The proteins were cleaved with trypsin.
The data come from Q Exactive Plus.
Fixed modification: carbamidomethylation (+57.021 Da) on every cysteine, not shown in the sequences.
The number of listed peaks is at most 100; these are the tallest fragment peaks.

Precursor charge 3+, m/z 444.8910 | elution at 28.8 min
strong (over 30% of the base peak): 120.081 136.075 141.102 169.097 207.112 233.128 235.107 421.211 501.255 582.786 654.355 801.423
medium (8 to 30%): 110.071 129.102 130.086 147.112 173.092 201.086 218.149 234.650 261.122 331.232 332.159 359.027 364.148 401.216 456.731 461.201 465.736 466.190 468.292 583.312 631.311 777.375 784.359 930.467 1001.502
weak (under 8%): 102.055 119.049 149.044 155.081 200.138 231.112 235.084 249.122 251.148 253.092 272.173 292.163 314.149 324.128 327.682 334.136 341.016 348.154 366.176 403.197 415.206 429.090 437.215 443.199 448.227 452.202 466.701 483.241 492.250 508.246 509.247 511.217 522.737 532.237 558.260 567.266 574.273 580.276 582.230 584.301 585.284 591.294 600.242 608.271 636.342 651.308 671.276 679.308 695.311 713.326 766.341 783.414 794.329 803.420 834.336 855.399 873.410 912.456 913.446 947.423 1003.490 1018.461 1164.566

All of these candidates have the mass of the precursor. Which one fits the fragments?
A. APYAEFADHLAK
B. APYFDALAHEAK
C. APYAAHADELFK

APYAEFADHLAK, labeled A. Tally of matched b and y ions: 24 for A, 10 for B and 11 for C.

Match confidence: 0.99
Peak identities:
ion	m/z
y11 3+	421.21
imm. Y	136.08
a2	141.10
internal-PY-CO	233.13
internal-YA-CO	207.11
y7	801.42
internal-YA	235.11
imm. F	120.08
y9 2+	501.26
y6	654.36
b2	169.10
y10 2+	582.79
y8	930.47
y5	583.31
y8-H2O 2+	456.73
internal-PY	261.12
y1	147.11
y4	468.29
internal-AE	201.09
y9	1001.50
y1-H2O	129.10
b3	332.16
y7 2+	401.22
internal-AE-CO	173.09
y1-NH3	130.09
imm. H	110.07
y2	218.15
internal-PYAE	461.20
y3	331.23
y4 2+	234.65
internal-YAE	364.15
y11 2+	631.31
y8 2+	465.74
y8-H2O	912.46
internal-ADHL	437.22
internal-HL	251.15
internal-DHL	366.18
imm. E	102.06
y7-H2O	783.41
internal-PYAEF	608.27
internal-AEF	348.15
y10-NH3 2+	574.27
b5	532.24
internal-DH	253.09
y10	1164.57
y6-H2O	636.34
y5 2+	292.16
y6 2+	327.68
internal-ADH	324.13
b6	679.31
y8-NH3	913.45
b10 2+	558.26
y2-H2O	200.14
internal-FAD	334.14
b4	403.20
internal-YAEF	511.22
y9-H2O 2+	492.25
a6	651.31
b3-H2O	314.15